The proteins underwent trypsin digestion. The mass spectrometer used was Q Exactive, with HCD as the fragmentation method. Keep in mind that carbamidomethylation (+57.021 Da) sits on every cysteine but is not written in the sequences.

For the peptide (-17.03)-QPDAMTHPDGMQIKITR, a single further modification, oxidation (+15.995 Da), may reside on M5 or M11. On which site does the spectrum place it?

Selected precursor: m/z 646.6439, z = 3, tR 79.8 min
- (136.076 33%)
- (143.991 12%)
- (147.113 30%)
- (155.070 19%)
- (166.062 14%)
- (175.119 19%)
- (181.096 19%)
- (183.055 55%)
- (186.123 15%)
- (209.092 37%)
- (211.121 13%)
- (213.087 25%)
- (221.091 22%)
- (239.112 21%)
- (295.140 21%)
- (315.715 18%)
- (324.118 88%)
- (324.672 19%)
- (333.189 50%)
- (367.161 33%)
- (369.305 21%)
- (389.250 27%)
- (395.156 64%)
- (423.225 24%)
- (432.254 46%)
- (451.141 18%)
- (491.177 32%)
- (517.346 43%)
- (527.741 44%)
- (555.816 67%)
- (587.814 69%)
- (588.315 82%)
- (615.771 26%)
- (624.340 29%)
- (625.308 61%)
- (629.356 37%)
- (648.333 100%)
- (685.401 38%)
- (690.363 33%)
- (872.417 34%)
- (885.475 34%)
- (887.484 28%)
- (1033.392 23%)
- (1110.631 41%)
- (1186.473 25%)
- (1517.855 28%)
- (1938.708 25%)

The modification must be on M11, not on M5, to fit y10²⁺ at 587.814 and b10 at 1033.392. The modified site is M11, giving (-17.03)-QPDAMTHPDGM(+15.99)QIKITR.

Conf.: near certain
Identified fragments: 175.119 y1, 181.096 a2, 186.123 y3-H2O²⁺, 209.092 b2, 315.715 y5²⁺, 324.118 b3, 367.161 a4, 389.250 y3, 395.156 b4, 517.346 y4, 555.816 y10-CH4SO²⁺, 587.814 y10²⁺, 588.315 y10²⁺ 13C, 625.308 p-CH4SO³⁺, 1033.392 b10, 1110.631 y10-CH4SO